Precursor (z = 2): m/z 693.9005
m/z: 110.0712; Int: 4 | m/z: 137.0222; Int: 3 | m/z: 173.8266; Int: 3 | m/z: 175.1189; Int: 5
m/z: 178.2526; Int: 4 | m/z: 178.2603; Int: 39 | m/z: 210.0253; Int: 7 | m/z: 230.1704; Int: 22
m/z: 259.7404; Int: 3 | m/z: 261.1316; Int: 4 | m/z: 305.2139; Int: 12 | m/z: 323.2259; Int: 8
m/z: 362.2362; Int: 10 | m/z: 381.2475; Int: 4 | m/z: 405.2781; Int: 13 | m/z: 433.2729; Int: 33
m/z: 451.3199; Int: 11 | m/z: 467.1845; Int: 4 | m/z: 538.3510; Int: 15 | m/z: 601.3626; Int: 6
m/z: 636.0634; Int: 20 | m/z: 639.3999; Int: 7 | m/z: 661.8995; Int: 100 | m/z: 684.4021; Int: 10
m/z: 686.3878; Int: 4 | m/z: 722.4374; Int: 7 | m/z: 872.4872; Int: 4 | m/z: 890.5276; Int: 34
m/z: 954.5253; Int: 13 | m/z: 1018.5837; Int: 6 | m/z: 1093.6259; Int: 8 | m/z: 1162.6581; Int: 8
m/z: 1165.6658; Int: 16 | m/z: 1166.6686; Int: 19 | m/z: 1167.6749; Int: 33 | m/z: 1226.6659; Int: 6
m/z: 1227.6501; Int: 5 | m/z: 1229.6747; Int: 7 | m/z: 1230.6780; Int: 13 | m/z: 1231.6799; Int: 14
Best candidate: [TMTpro]-GAPAM[Oxidation]TSK[TMTpro] (99%)
Calculated mass: 1385.7834 Da; Share of listed intensity explained: 50%; Bonds covered: 6 of 7; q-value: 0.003; Protein match: Nascent polypeptide-associated complex subunit alpha, muscle-specific form (Naca, P70670); Position in protein: 910-917; Measured neutral mass: 1385.786 Da; Residues whose order the peaks leave open: P3-A4
Assigned peaks: 661.8995 precursor-CH4SO^2+, 890.5276 y6-CH4SO, 433.2729 b2, 538.3510 y2, 954.5253 y6, 405.2781 a2, 305.2139 whole tag, 451.3199 y1, 362.2362 b1, 684.4021 b5-CH4SO, 722.4374 y4-CH4SO, 639.3999 y3, 601.3626 b4

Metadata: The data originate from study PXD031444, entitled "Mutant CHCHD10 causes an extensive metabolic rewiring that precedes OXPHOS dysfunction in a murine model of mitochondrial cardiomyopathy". Derived from Mus musculus. Sample conditions: material: heart. The protein sample was treated with trypsin for digestion. Run on Orbitrap Fusion Lumos, fragmented with HCD.